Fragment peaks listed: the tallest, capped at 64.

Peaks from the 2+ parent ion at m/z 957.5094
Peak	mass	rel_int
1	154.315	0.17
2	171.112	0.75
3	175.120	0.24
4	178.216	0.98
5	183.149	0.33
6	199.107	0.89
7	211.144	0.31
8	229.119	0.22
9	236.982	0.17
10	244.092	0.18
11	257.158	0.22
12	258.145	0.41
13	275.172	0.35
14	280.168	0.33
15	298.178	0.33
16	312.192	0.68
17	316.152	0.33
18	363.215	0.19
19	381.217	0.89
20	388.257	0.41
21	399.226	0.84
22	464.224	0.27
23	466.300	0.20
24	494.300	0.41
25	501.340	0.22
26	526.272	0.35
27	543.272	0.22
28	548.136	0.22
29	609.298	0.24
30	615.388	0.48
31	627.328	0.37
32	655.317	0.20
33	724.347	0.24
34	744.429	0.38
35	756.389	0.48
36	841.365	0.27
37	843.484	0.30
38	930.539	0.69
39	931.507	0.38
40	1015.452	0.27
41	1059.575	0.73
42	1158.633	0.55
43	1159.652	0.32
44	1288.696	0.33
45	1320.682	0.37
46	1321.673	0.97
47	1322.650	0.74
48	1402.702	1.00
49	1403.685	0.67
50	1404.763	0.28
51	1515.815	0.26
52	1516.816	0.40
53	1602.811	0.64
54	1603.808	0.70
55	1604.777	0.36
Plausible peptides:
1. TPISIDEVESVENILQK (99%)
Monoisotopic mass: 1912.9993 Da
Explained intensity: 63%
Bond coverage: 14 of 16
Protein match: Ferredoxin-dependent glutamate synthase (gltB, M9PRB3)
Precursor neutral mass: 1913.004 Da
Annotation: {"y_12": 1402.702, "b_2": 199.107, "b_4-H2O": 381.217, "b_4": 399.226, "a_2": 171.112, "y_9": 1059.575, "y_14 M+1": 1603.808, "y_8": 930.539, "b_3": 312.192, "y_14": 1602.811, "y_10": 1158.633, "y_5": 615.388, "b_7": 756.389, "b_5-H2O": 494.300, "y_2-NH3": 258.145, "y_3": 388.257, "y_13 M+1": 1516.816, "y_6": 744.429, "b_6": 627.328, "y_2": 275.172, "internal PIS-H2O": 280.168, "internal SID": 316.152, "internal PI-CO": 183.149, "internal PIS": 298.178, "internal PI": 211.144, "y_7": 843.484, "y_13": 1515.815, "y_4": 501.340, "internal ID": 229.119, "internal EN": 244.092}

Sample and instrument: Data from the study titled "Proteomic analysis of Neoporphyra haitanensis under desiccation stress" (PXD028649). The sample was taken from Pyropia haitanensis. Cleavage enzyme: trypsin. Which instrument and fragmentation? Orbitrap Fusion Lumos and HCD.